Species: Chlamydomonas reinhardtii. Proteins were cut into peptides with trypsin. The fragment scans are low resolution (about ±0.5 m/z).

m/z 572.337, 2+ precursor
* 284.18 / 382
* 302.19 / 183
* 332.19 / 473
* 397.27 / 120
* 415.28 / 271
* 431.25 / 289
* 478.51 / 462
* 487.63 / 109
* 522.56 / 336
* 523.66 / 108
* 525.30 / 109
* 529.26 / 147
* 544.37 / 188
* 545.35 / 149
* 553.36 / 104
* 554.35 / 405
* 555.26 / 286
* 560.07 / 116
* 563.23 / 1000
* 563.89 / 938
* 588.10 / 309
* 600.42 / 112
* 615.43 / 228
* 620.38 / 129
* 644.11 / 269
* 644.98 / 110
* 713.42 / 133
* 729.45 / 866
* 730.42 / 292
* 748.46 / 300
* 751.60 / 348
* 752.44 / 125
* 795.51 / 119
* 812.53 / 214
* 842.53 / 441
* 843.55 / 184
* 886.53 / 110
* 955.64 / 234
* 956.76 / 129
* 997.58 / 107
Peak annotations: 563.23 (p-H2O²⁺), 729.45 (y7), 332.19 (y3), 478.51 (y9²⁺), 842.53 (y8), 284.18 (b3-H2O), 730.42 (y7+i), 431.25 (y4), 415.28 (b4), 955.64 (y9), 615.43 (y6), 812.53 (b8), 544.37 (y5), 843.55 (y8+i), 302.19 (b3), 529.26 (b5), 713.42 (b7), 956.76 (y9+i), 397.27 (b4-H2O), 795.51 (b8-NH3), 600.42 (b6), 997.58 (b10)
Top hit: STLINALVGQK
Chance of being right: 0.99
Intensity explained: 60%
Cleavages seen: 8 of 10
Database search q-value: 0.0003
Protein match: Era-type G domain-containing protein (CHLRE_02g141706v5, A0A2K3E4B6)
Residues: 172-182
Measured neutral mass: 1142.659 Da